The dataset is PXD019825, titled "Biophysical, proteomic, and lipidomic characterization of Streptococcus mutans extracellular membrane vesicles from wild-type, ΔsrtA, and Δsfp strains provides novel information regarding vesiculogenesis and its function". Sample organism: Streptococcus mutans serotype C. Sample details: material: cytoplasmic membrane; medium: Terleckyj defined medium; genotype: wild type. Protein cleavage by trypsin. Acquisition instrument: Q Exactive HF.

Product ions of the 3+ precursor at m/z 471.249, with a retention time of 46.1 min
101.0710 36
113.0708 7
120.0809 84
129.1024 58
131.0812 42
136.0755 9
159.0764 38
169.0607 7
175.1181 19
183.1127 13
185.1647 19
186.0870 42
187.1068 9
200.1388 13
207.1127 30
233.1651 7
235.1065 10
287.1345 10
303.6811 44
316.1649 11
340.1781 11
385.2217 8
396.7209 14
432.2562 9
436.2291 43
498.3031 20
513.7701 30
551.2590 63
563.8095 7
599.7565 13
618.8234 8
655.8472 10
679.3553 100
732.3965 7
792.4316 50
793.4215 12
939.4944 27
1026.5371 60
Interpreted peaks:
y1 +R: 175.1181
y3 +NF: 436.2291
y4 +D: 551.2590
y5 +K: 679.3553
y5++: 340.1781
y6 +I: 792.4316
y6++: 396.7209
y7 +F: 939.4944
y8 +S: 1026.5371
y8++: 513.7701
y11++ +GQV: 655.8472
b2 +TG: 159.0764
b3 +Q: 287.1345
y10-NH3++: 618.8234
a2: 131.0812
int(GQ): 186.0870
int(VS): 187.1068
int(SF-CO): 207.1127
int(SF): 235.1065
immonium Q: 101.0710
immonium F: 120.0809
Call: TGQVSFIKDNFR (secure)
Formula: C63H98N18O19
Calculated monoisotopic mass: 1410.7256 Da
Cleavages seen: 10 of 11
Organism: Streptococcus mutans
Measured neutral mass: 1410.725 Da
Order not fixed by the main ion series: N10-F11